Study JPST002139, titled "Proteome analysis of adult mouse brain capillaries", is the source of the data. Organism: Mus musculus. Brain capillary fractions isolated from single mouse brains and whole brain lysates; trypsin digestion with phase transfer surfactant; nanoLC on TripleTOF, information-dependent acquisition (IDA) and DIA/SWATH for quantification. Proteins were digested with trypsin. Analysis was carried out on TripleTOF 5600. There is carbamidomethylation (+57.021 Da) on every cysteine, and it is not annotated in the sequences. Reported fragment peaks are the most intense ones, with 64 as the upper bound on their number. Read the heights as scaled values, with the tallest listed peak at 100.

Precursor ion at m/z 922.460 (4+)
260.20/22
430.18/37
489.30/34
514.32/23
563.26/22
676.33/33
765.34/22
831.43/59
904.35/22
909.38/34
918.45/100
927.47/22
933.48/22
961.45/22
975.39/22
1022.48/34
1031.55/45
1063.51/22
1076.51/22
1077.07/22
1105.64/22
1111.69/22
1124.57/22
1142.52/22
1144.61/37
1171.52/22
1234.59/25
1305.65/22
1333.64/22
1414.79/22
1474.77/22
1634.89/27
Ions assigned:
y8 831.43
y9 +S 918.45
y10 +I 1031.55
y11 +I 1144.61
y20++ 1076.51
b11-H2O 1234.59
b12-H2O 1333.64
Top candidate: AAVQTFQNTYQVLAVTFNDTSDQIISGGIDNDIK
Probability: 60%
Other contenders: none of these (40%)
Neutral mass: 3685.811 Da